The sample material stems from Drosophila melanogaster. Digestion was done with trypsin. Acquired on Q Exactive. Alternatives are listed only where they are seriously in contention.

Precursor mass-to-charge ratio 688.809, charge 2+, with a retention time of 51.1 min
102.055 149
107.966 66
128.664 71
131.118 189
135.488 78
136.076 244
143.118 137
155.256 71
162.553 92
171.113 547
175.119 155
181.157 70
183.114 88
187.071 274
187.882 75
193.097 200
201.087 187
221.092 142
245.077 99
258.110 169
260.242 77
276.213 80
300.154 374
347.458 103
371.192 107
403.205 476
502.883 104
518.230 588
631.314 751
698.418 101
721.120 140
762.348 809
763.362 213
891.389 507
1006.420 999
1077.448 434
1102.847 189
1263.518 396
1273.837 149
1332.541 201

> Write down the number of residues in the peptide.
12 residues.

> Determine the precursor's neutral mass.
It is 1375.603 Da, since (m/z − 1.00728) × 2 gives that value.

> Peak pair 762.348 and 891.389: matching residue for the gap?
The residue matching the gap of 129.041 is glutamate (E), residue mass 129.043.

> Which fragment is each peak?
  102.055 immonium E
  143.118 a_2
  171.113 b_2
  175.119 y_1
  187.071 internal GE
  201.087 internal EA
  245.077 internal DE
  300.154 b_3
  371.192 b_4
  403.205 y_3
  518.230 y_4
  631.314 y_5
  762.348 y_6
  891.389 y_7
  1006.420 y_8
  1077.448 y_9
  1263.518 y_11

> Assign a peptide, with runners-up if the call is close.
LGEADEMLDNNR - very high, 99%

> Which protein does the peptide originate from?
Dynein axonemal heavy chain 2 (kl-2, Q5LJP0), residues 1149 to 1160; it is shared, with other genes numbering 1.

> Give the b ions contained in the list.
b2, b3 and b4.